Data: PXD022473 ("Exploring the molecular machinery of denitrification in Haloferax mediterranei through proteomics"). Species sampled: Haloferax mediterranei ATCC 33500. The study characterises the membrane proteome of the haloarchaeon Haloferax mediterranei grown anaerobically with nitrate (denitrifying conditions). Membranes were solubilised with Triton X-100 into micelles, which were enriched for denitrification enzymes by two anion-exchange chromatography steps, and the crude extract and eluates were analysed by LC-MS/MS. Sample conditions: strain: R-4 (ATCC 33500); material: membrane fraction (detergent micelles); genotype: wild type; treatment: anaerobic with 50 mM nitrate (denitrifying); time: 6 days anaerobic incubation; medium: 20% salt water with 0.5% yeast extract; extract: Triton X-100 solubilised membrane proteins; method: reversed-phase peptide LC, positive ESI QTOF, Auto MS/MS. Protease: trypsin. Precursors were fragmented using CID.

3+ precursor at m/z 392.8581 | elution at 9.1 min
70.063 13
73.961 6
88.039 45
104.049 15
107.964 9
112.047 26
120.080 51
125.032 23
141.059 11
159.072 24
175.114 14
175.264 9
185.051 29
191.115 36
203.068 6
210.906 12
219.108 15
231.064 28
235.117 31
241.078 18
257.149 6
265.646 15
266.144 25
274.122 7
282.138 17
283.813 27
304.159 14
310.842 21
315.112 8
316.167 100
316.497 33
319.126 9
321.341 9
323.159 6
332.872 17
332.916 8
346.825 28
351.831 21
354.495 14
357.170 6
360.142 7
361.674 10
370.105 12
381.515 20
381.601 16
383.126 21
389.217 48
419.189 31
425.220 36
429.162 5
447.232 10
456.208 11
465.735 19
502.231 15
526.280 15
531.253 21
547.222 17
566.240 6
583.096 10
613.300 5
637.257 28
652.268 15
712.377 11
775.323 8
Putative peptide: DDPHVSHVDR
Confidence: fairly high
Modifications: none; Chemical formula: C48H73N17O18; Monoisotopic mass: 1175.5319 Da; Backbone bonds with an ion: 7 of 9; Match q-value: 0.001; Source protein: Cation efflux protein (cat, I3R180); Protein's organism: Haloferax mediterranei; Order not shown by the fragments: V8-R10
Identified fragments:
70.063 13 imm. P
73.961 6 ?
88.039 45 a_1
104.049 15 ?
107.964 9 ?
112.047 26 ?
120.080 51 ?
125.032 23 ?
141.059 11 ?
159.072 24 ?
175.114 14 ?
175.264 9 ?
185.051 29 ?
191.115 36 ?
203.068 6 a_2
210.906 12 ?
219.108 15 ?
231.064 28 b_2
235.117 31 ?
241.078 18 ?
257.149 6 ?
265.646 15 ?
266.144 25 ?
274.122 7 ?
282.138 17 ?
283.813 27 ?
304.159 14 ?
310.842 21 ?
315.112 8 ?
316.167 100 y_8^3
316.497 33 ?
319.126 9 ?
321.341 9 ?
323.159 6 ?
332.872 17 ?
332.916 8 ?
346.825 28 ?
351.831 21 ?
354.495 14 ?
357.170 6 ?
360.142 7 ?
361.674 10 ?
370.105 12 ?
381.515 20 ?
381.601 16 ?
383.126 21 ?
389.217 48 y_3
419.189 31 ?
425.220 36 y_7^2
429.162 5 ?
447.232 10 ?
456.208 11 ?
465.735 19 ?
502.231 15 ?
526.280 15 y_4
531.253 21 y_9^2
547.222 17 ?
566.240 6 ?
583.096 10 ?
613.300 5 y_5
637.257 28 ?
652.268 15 ?
712.377 11 y_6
775.323 8 ?